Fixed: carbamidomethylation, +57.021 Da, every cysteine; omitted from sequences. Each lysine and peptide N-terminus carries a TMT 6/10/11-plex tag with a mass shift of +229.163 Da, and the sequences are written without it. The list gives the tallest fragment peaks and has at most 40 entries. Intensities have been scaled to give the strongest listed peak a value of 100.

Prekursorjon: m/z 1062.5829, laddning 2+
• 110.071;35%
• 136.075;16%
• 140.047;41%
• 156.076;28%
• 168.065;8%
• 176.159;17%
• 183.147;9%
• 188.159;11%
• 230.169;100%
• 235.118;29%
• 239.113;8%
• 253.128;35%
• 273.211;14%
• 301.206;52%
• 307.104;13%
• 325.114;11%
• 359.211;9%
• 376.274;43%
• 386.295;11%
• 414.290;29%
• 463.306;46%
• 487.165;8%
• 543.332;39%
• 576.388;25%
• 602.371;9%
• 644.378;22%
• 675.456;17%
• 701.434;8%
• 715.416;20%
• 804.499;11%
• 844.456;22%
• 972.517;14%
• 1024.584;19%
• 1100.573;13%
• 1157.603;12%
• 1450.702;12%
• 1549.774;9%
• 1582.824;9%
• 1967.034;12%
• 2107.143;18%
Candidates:
  AIETAEQQGYEVLSK (firm)
PTMs: only the fixed ones
Explained intensity: 61%
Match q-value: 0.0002
Taxon: Nematostella vectensis
Peak identities:
• 110.071;35% = ?
• 136.075;16% = Y immonium
• 140.047;41% = ?
• 156.076;28% = ?
• 168.065;8% = ?
• 176.159;17% = ?
• 183.147;9% = ?
• 188.159;11% = ?
• 230.169;100% = whole tag
• 235.118;29% = ?
• 239.113;8% = ?
• 253.128;35% = ?
• 273.211;14% = a1
• 301.206;52% = b1
• 307.104;13% = ?
• 325.114;11% = ?
• 359.211;9% = ?
• 376.274;43% = y1
• 386.295;11% = a2
• 414.290;29% = b2
• 463.306;46% = y2
• 487.165;8% = ?
• 543.332;39% = b3
• 576.388;25% = y3
• 602.371;9% = ?
• 644.378;22% = b4
• 675.456;17% = y4
• 701.434;8% = ?
• 715.416;20% = b5
• 804.499;11% = y5
• 844.456;22% = b6
• 972.517;14% = b7
• 1024.584;19% = y7
• 1100.573;13% = b8
• 1157.603;12% = b9
• 1450.702;12% = ?
• 1549.774;9% = ?
• 1582.824;9% = ?
• 1967.034;12% = ?
• 2107.143;18% = ?

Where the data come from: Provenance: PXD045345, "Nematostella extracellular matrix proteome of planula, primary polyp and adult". Sampled organism(s): Nematostella vectensis. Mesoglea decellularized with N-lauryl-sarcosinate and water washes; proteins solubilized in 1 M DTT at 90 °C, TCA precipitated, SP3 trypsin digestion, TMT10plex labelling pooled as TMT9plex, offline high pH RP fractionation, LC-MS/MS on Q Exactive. Sample conditions: material: decellularized mesoglea (extracellular matrix). The digestion used trypsin. The instrument used was Q Exactive.